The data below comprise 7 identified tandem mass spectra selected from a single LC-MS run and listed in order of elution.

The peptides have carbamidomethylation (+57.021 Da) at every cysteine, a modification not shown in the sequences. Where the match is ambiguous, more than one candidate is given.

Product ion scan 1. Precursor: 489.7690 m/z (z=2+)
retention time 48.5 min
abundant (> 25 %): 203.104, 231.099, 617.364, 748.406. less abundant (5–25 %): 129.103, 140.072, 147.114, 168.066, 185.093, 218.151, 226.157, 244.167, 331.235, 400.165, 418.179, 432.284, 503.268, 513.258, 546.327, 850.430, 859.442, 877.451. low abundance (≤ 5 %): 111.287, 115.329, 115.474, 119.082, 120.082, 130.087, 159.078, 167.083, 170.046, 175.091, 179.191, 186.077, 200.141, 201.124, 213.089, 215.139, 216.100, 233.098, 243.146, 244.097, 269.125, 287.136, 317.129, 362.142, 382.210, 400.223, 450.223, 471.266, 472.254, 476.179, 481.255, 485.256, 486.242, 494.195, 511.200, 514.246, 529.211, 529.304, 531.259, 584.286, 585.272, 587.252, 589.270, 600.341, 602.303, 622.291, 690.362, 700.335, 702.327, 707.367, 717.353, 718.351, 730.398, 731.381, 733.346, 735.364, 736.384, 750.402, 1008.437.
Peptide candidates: {"KNEYSIPK": "90%"}
Mods: none; Formula: C44H71N11O14; Precursor error: +5.4 ppm; Bonds covered: 5 of 7; Protein's organism: Homo sapiens
Peak annotations: 147.114 y1 +K, 244.167 y2 +P, 736.384 y6, 850.430 y7 +N, 243.146 b2 +KN, 622.291 b5 +EYS, 735.364 b6 +I, 129.103 y1-18, 130.087 y1-17, 226.157 y2-18, 717.353 b6-18, 718.351 b6-17, 481.255 p-17^2

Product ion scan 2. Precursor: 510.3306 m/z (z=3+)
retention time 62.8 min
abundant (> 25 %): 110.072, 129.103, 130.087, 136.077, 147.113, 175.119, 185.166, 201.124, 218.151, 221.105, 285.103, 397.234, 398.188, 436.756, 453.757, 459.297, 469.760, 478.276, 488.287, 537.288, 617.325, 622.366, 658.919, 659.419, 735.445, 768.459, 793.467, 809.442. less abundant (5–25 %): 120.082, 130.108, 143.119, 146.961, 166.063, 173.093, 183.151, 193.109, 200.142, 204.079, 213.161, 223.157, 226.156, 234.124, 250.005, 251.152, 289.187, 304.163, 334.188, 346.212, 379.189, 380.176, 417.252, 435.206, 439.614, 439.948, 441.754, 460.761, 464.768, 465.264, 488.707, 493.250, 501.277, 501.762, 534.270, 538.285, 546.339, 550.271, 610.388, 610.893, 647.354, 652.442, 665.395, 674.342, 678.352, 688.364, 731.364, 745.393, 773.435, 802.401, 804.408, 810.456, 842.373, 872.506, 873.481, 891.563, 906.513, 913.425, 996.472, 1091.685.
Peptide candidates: {"IVPKSLLLKPHQR": "90%"}
Mods: none; Formula: C71H125N21O16; Precursor error: +5.7 ppm; Bonds covered: 7 of 12; Protein's organism: Homo sapiens
Peak annotations: 175.119 y1 +R, 537.288 y4 +PHQ, 665.395 y5 +K, 891.563 y7 +LL, 1091.685 y9 +SL, 546.339 y9^2, 610.388 y10^2 +K, 658.919 y11^2 +P, 439.614 y11^3, 213.161 b2 +IV, 185.166 a2, 110.072 imm H, 439.948 y11^3+i, 610.893 y10^2+i, 659.419 y11^2+i
Looks chimeric with: M(ox)HLYLGAAK/2 at m/z 510.27, with 147.113 y1, 218.151 y2, 285.103 b2, 289.187 y3, 346.212 y4, 398.188 b3, 459.297 y5, 674.342 b5, 731.364 b6, 735.445 y7, 802.401 b7, 872.506 y8

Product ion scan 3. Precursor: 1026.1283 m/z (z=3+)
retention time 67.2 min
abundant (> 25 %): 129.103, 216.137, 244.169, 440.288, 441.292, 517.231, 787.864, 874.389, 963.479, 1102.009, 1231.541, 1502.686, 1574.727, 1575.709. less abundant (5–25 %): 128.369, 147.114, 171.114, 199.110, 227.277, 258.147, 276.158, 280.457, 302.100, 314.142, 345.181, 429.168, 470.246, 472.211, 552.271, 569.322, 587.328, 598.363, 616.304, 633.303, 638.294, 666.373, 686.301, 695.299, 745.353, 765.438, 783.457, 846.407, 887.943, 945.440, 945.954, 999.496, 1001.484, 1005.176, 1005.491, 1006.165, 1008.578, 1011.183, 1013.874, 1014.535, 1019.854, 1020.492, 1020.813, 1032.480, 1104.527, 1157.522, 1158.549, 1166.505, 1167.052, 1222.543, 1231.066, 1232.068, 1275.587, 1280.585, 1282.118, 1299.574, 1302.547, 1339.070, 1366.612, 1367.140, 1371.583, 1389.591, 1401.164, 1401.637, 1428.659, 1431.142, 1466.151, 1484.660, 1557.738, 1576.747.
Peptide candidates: {"SKEGDVEEPTDDSLPTTGDAGGREPMEEK": "99%"}
Mods: none; Formula: C124H198N34O55S; Precursor error: +5.5 ppm; Bonds covered: 16 of 28; Protein's organism: Homo sapiens
Peak annotations: 147.114 y1 +K, 276.158 y2 +E, 633.303 y5 +PME, 1032.480 y9, 552.271 y10^2 +A, 1275.587 y12 +GD, 638.294 y12^2, 1574.727 y15 +PTT, 787.864 y15^2, 887.943 y17^2 +SL, 945.440 y18^2 +D, 1102.009 y21^2 +PTD, 1166.505 y22^2 +E, 1231.066 y23^2 +E, 1280.585 y24^2 +V, 1366.612 y26^2 +GD, 1431.142 y27^2 +E, 216.137 b2 +SK, 345.181 b3 +E, 517.231 b5 +GD, 616.304 b6 +V, 745.353 b7 +E, 874.389 b8 +E, 1302.547 b12, 1389.591 b13 +S, 695.299 b13^2, 1502.686 b14 +L, 1222.543 b24^2, 129.103 y1-18, 258.147 y2-18, 1157.522 y22-18^2, 199.110 b2-17, 1371.583 b13-18, 686.301 b13-18^2, 1484.660 b14-18, 302.100 internal-EGD, 429.168 internal-PTDD, 472.211 internal-PTTGD

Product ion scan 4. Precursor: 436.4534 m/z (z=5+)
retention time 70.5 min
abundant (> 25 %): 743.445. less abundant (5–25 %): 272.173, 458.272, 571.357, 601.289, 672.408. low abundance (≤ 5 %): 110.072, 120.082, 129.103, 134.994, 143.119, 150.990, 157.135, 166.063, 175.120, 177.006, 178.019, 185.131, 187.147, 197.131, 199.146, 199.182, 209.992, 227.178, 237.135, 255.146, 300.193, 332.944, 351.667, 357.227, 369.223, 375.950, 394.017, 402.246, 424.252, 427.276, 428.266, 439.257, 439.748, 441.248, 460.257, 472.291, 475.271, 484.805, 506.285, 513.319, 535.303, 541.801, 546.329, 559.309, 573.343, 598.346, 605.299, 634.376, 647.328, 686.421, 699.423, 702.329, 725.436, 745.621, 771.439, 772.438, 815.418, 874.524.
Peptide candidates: {"RHQKVVEIAPAAHLDPQLR": "90%"}
Mods: none; Formula: C96H160N32O26; Precursor error: +5.7 ppm; Bonds covered: 6 of 18; Protein's organism: Homo sapiens
Peak annotations: 175.120 y1 +R, 513.319 y4 +PQL, 439.748 y7^2 +HLD, 475.271 y8^2 +A, 559.309 y10^2 +PA, 439.257 b7^2, 110.072 imm H

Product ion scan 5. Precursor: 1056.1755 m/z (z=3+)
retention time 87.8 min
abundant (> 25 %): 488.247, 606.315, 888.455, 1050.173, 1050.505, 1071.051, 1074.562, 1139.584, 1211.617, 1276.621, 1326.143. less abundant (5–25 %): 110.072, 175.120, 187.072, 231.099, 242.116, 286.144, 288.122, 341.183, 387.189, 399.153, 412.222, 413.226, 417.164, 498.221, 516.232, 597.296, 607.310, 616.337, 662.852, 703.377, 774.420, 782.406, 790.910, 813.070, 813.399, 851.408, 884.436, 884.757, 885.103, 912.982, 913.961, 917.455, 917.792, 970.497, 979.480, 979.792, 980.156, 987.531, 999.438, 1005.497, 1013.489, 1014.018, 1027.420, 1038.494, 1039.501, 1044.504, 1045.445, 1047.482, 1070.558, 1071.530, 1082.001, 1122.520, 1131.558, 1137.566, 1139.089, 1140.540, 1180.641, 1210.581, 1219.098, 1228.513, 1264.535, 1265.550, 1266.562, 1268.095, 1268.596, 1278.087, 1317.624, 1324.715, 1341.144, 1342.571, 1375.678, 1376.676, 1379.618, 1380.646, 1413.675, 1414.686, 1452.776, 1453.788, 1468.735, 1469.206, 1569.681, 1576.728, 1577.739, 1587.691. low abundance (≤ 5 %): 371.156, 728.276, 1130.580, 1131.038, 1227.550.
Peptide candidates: {"ETGEVVDCHLSDMLQQLHSVNASKPSER": "99%"}
Mods: only the fixed ones; Formula: C130H212N40O48S2; Precursor error: +7.2 ppm; Bonds covered: 23 of 27; Protein's organism: Homo sapiens
Peak annotations: 175.120 y1 +R, 488.247 y4 +PSE, 616.337 y5 +K, 703.377 y6 +S, 774.420 y7 +A, 888.455 y8 +N, 987.531 y9 +V, 1074.562 y10 +S, 1211.617 y11 +H, 606.315 y11^2, 1324.715 y12 +L, 662.852 y12^2, 1452.776 y13 +Q, 790.910 y14^2 +Q, 912.982 y16^2 +ML, 970.497 y17^2 +D, 1014.018 y18^2 +S, 1070.558 y19^2 +L, 1139.089 y20^2 +H, 1219.098 y21^2 +C, 1276.621 y22^2 +D, 1326.143 y23^2 +V, 1375.678 y24^2 +V, 1468.735 y26^2 +GE, 979.480 y26^3, 231.099 b2 +ET, 288.122 b3 +G, 417.164 b4 +E, 516.232 b5 +V, 1027.420 b9, 1227.550 b11 +LS, 1342.571 b12 +D, 782.406 y14-17^2, 1005.497 y18-17^2, 1130.580 y20-17^2, 1210.581 y21-17^2, 1268.095 y22-17^2, 1317.624 y23-17^2, 399.153 b4-18, 498.221 b5-18, 597.296 b6-18, 1082.001 b19-17^2, 1131.038 b20-18^2, 1050.173 p-18^3, 1050.505 p-17^3, 187.072 internal-GE, 286.144 internal-GEV, 387.189 internal-TGEV, 110.072 imm H, 1071.051 y19^2+i, 1139.584 y20^2+i, 1268.596 y22-17^2+i, 1453.788 y13+i

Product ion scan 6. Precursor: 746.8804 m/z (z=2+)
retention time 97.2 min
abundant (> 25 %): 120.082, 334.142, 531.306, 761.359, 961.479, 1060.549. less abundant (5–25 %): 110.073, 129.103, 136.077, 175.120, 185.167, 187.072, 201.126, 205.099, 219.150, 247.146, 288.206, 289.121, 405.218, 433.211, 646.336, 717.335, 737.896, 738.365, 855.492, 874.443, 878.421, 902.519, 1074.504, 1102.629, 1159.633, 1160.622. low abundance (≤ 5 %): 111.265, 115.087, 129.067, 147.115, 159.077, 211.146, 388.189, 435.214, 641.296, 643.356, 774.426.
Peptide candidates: {"GEFVVSLDDGWIR": "99%"}
Mods: none; Formula: C68H101N17O21; Precursor error: +7.0 ppm; Bonds covered: 10 of 12; Protein's organism: Homo sapiens
Peak annotations: 175.120 y1 +R, 288.206 y2 +I, 531.306 y4 +GW, 646.336 y5 +D, 761.359 y6 +D, 874.443 y7 +L, 961.479 y8 +S, 1060.549 y9 +V, 187.072 b2 +GE, 334.142 b3 +F, 433.211 b4 +V, 159.077 a2, 405.218 a4, 738.365 p-17^2, 201.126 internal-SL, 219.150 internal-FV-28, 247.146 internal-FV, 120.082 imm F

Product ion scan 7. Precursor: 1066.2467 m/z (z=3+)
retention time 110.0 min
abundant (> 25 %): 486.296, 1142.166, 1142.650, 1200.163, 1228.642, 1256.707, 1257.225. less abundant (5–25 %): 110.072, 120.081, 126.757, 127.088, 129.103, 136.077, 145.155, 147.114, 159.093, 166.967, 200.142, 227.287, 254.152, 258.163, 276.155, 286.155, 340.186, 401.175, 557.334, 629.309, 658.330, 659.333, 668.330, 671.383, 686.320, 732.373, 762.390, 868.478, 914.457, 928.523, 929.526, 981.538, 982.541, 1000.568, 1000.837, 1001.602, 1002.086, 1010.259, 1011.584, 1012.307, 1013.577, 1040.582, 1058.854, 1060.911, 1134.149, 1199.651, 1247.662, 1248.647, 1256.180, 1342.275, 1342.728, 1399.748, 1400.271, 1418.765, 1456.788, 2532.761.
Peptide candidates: {"VWDDGIIDPADTRLVLGLSFSAALNAPIEK": "90%"}
Mods: none; Formula: C145H230N36O45; Precursor error: +11.5 ppm; Bonds covered: 12 of 29; Protein's organism: Homo sapiens
Peak annotations: 147.114 y1 +K, 276.155 y2 +E, 486.296 y4 +PI, 557.334 y5 +A, 671.383 y6 +N, 1013.577 y10, 1247.662 y12 +SF, 1000.568 y19^2, 1199.651 y23^2, 1256.180 y24^2 +I, 286.155 b2 +VW, 401.175 b3 +D, 686.320 b6 +DGI, 129.103 y1-18, 1342.728 y13-18, 1399.748 y14-18, 258.163 a2, 340.186 internal-PIE, 120.081 imm F, 159.093 imm W, 1200.163 y23^2+i

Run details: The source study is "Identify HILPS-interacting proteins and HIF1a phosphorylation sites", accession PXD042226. The sample was sourced from Homo sapiens. The sample: material: RNA pull-down eluate; treatment: bait: biotinylated sense HILPS RNA. Digestion protease: trypsin. Run on Q Exactive, fragmented with HCD.